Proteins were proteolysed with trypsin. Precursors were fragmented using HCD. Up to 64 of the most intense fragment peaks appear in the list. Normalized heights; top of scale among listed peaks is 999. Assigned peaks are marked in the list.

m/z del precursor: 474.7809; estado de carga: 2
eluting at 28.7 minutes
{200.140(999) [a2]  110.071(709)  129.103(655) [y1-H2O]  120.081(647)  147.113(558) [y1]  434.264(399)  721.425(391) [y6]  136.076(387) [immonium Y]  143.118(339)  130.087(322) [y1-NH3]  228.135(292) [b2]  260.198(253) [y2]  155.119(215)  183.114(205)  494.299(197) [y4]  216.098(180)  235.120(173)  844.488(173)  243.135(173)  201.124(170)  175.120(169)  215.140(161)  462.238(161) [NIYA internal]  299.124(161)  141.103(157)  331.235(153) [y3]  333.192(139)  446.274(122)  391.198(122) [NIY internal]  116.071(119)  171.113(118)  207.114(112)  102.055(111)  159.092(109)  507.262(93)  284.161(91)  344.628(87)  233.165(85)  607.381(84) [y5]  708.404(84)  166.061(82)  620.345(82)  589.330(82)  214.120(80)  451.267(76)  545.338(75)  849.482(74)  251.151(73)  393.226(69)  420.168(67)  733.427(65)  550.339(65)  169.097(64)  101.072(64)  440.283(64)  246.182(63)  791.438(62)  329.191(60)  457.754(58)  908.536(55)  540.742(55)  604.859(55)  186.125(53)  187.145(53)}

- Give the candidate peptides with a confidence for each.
  NINIYALK
P(correct): 99%

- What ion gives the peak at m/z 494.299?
  m/z 494.299 represents y4, namely the last 4 residues (YALK), charge 1+.

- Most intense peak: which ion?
  m/z 200.140 is due to a2, that is, the first 2 residues (NI), charge 1+, minus CO.